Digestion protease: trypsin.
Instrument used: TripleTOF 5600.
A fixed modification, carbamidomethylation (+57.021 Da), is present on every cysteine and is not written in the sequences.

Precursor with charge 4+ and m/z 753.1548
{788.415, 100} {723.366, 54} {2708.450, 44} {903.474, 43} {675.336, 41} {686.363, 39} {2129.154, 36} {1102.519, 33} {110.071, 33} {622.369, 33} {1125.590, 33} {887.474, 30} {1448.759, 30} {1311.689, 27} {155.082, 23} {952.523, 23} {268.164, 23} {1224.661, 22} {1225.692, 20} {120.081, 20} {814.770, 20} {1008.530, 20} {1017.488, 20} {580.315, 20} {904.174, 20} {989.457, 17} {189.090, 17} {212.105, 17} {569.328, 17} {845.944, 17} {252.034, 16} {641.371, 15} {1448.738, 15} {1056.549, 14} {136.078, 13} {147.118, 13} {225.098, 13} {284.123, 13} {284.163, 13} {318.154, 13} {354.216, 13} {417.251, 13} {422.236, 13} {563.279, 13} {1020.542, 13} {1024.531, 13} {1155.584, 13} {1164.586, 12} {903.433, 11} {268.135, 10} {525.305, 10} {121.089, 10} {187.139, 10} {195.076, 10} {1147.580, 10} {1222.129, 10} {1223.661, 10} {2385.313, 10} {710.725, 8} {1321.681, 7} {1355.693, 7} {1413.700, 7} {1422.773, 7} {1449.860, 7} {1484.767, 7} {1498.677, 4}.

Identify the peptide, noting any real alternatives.
STLPGLGGPTPQTLQLHSVTHVIEENGVK, almost certain

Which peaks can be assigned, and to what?
110.071 Imm-H | 155.082 PG internal | 189.090 b2 | 212.105 GGP internal | 225.098 HS internal | 268.164 LPG internal | 284.163 b3-H2O | 417.251 y4 | 569.328 b6 | 675.336 y6 | 788.415 y7 | 887.474 y8 | 903.474 y26 3+ | 952.523 y17 2+ | 1024.531 y9 | 1056.549 y19-NH3 2+ | 1125.590 y10 | 1223.661 b24-H2O 2+ | 1224.661 y11 | 1311.689 y12 | 1448.759 b15 | 2129.154 y19 | 2708.450 y26